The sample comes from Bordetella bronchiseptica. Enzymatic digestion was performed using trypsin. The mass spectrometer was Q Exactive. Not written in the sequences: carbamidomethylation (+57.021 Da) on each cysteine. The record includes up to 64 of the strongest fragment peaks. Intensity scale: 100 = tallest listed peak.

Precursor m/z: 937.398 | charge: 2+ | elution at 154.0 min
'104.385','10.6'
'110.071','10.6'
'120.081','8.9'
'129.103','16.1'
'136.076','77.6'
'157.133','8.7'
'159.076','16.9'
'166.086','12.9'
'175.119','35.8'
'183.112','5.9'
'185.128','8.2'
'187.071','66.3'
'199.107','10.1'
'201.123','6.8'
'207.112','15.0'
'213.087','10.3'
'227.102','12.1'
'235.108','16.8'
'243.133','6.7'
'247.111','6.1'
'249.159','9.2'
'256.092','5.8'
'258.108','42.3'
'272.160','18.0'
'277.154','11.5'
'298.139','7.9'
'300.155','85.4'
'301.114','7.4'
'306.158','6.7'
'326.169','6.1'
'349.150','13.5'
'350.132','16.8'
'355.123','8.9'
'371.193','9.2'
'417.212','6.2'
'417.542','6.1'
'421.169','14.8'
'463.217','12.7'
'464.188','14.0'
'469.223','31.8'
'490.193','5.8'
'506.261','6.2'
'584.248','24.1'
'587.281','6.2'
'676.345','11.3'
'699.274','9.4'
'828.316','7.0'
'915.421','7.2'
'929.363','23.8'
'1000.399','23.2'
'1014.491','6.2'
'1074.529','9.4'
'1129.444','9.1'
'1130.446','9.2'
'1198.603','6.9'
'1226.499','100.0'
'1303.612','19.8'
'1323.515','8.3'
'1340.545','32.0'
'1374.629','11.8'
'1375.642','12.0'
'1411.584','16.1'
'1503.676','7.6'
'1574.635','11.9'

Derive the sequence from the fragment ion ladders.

The uncharged mass of the precursor at m/z 937.398 (2+) is 1872.781 Da.

y series | from C-terminus | start H2O + H+ (19.018):
y1 175.119: +156.101 = R
y2 306.158: +131.039 = M
y3 469.223: +163.065 = Y
y4 584.248: +115.025 = D
y5 699.274: +115.026 = D
y6 828.316: +129.042 = E
y7 929.363: +101.047 = T
y8 1000.399: +71.036 = A
y9 1129.444: +129.045 = E
y10 1226.499: +97.055 = P
y11 1340.545: +114.046 = N
y12 1411.584: +71.039 = A
y13 1574.635: +163.051 = Y
From the last y ion to the whole peptide (MH+): 299.15 = tentatively L/I + W, order unknown

Start at 1.007 (a proton) and follow the b series from the N-terminus:
b? 187.071: +186.064 = tentatively W, or A + D, or E + G, order unknown
b? 300.155: +113.084 = L/I
b? 463.217: +163.062 = Y

Result: (186.064 Da)LYANPEATEDDYMR, incomplete where a mass is shown. L stands for leucine or isoleucine, which have the same mass.

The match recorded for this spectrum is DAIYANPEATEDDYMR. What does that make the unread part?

DA weighs 186.064, for the gap of 186.064.
The whole peptide comes to 1872.784 Da, against 1872.781 measured.

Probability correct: 99%
What each peak is:
y1 +R	175.12
y2 +M	306.16
y3 +Y	469.22
y4 +D	584.25
y5 +D	699.27
y6 +E	828.32
y7 +T	929.36
y8 +A	1000.40
y9 +E	1129.44
y10 +P	1226.50
y11 +N	1340.55
y12 +A	1411.58
y13 +Y	1574.64
b2 +DA	187.07
b3 +I	300.16
b4 +Y	463.22
y11-NH3	1323.52
a2	159.08
a3	272.16
int. AI-CO	157.13
int. AI	185.13
int. PE-CO	199.11
int. YA-CO	207.11
int. PE	227.10
int. YA	235.11
int. IY-CO	249.16
int. IY	277.15
int. PEA	298.14
int. YAN	349.15
immonium Y	136.08
y9 iso1	1130.45
Likely co-fragmented peptide: DAALEAGGDGNNILVCER [z=2] - b3 258.11, b4 371.19, y3 464.19, y5 676.35, y9 1074.53, y14 1503.68